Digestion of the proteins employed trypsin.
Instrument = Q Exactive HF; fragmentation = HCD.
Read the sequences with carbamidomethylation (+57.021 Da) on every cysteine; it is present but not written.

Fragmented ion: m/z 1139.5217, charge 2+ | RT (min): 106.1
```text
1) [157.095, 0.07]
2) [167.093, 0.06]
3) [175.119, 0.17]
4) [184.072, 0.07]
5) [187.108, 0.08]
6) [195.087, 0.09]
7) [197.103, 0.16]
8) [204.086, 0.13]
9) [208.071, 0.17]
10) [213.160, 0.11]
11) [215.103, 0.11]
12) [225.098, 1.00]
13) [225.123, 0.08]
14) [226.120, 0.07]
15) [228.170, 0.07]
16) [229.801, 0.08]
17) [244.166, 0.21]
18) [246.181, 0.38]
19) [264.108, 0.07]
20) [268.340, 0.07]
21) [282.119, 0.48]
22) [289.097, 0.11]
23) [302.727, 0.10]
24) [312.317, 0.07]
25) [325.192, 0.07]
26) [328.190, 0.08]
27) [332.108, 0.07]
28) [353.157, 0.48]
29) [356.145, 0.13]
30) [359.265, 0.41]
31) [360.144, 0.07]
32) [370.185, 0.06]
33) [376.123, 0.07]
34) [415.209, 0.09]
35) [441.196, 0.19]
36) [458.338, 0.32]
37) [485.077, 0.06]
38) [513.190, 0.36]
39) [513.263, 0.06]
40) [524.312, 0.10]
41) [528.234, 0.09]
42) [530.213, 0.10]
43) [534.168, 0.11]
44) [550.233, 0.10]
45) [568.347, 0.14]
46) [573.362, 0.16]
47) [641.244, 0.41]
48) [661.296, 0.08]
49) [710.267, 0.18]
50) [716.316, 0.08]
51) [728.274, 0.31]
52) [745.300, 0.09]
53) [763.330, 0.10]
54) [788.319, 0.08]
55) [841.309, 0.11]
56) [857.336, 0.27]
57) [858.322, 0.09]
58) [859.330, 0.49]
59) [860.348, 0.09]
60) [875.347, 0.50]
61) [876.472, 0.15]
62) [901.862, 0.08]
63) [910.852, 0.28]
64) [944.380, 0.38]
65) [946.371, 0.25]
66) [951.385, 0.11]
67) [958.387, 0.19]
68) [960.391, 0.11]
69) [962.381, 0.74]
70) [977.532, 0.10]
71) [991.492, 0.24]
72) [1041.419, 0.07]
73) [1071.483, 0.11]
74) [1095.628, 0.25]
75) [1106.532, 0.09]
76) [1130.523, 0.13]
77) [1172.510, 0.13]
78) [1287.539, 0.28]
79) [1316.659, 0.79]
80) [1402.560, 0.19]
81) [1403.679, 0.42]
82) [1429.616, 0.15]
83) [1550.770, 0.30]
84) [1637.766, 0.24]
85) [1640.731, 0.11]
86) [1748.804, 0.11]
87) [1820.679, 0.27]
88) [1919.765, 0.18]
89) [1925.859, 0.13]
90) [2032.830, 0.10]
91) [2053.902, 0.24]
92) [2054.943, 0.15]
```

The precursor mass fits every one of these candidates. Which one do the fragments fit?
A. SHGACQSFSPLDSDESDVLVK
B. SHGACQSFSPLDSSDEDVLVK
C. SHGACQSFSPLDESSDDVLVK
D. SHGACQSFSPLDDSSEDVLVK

D, peptide SHGACQSFSPLDDSSEDVLVK.

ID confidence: very strong
Peak identities:
  167.09 int(HG-CO)
  187.11 int(DV-CO)
  195.09 int(HG)
  197.10 a2
  213.16 int(VL)
  215.10 int(DV)
  225.10 b2
  228.17 y2-H2O
  246.18 y2
  264.11 b3-H2O
  282.12 b3
  289.10 int(CQ)
  332.11 int(SED)
  353.16 b4
  359.27 y3
  441.20 int(PLDD)
  458.34 y4
  513.19 b5
  530.21 b10^2
  573.36 y5
  641.24 b6
  710.27 b7-H2O
  728.27 b7
  745.30 b14^2
  857.34 b8-H2O
  858.32 b8-NH3
  875.35 b8
  876.47 y8
  901.86 b17-H2O^2
  910.85 b17^2
  944.38 b9-H2O
  951.39 b18-H2O^2
  960.39 b18^2
  962.38 b9
  991.49 y9
  1041.42 b10-H2O
  1106.53 y10
  1130.52 prec-H2O^2
  1172.51 b11
  1287.54 b12
  1316.66 y12
  1402.56 b13
  1403.68 y13
  1550.77 y14
  1637.77 y15
  1748.80 y16-NH3
  1820.68 b17
  1919.77 b18
  1925.86 y17
  2032.83 b19
  2053.90 y19